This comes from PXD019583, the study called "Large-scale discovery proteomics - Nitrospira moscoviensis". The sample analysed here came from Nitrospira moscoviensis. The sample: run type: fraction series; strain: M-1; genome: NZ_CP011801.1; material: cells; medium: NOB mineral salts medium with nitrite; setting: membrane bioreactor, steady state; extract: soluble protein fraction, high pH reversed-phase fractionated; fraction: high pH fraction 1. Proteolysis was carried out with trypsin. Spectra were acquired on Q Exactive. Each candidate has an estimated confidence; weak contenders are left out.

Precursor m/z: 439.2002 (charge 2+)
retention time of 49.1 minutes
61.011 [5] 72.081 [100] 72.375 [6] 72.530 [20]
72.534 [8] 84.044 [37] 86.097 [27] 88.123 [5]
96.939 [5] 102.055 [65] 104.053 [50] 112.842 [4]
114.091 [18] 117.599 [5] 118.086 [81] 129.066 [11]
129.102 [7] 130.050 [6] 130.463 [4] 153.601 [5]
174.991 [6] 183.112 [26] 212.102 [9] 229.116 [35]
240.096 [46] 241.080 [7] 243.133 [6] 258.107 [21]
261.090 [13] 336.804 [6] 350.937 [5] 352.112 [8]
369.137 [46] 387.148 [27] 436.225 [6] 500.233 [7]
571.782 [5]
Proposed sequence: EQEIMEV (confidence 90%)
Modified residues: none; Elemental formula: C36H60N8O15S; Error: -4.6 ppm; Bonds covered: 4 of 6; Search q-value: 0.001; Observed mass: 876.386 Da; Residues the ladder does not order: E1-Q2, M5-E6
Peak assignments: 72.081 (imm(V)); 84.044 (imm(E-18)); 86.097 (imm(L/I)); 102.055 (a1); 104.053 (imm(M)); 118.086 (y1); 229.116 (y2-18); 240.096 (b2-18); 241.080 (b2-17); 243.133 (internal-EI); 258.107 (b2); 261.090 (internal-ME); 369.137 (b3-18); 387.148 (b3); 500.233 (b4)